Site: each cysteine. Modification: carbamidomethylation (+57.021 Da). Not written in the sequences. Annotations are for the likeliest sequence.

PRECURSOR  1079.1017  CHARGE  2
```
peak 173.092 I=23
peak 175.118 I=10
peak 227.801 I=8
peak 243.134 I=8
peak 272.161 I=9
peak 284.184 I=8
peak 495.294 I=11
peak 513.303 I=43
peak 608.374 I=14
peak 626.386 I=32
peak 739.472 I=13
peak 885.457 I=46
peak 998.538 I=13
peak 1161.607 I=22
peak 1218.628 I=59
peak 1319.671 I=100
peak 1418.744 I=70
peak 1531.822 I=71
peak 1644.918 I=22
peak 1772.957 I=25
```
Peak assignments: 175.12 is y(1) +R, 885.46 is y(9), 998.54 is y(10) +L, 1161.61 is y(11) +Y, 1218.63 is y(12) +G, 1319.67 is y(13) +T, 1418.74 is y(14) +V, 1531.82 is y(15) +L, 1644.92 is y(16) +I, 1772.96 is y(18) +GA, 173.09 is b(2) +TA, 272.16 is b(3) +V, 513.30 is b(6) +LGA, 626.39 is b(7) +I, 739.47 is b(8) +L, 495.29 is b(6)-H2O, 608.37 is b(7)-H2O
Interpretation: TAVLGAILVTGYLGGATSTHVR
Probability: 99%
Modifications: none
Molecular formula: C96H161N27O29
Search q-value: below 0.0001
Residues whose order the peaks leave open: T1-A2, G5-A6, G14-V21

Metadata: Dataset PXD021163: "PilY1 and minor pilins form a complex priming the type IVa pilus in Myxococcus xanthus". Sample species: Myxococcus xanthus DK 1622. The study asks how PilY1 and four minor pilins contribute to type IVa pilus extension in Myxococcus xanthus. Label-free proteomics was used on whole-cell extracts of cells grown on CTT agar and on pull-downs of tagged PilY1.3 or PilW3 against tagged GFP controls, to find interaction partners within the pilus machine. The sample: strain: DK1622 derivative. Protease used: trypsin. The spectra were recorded on Q Exactive.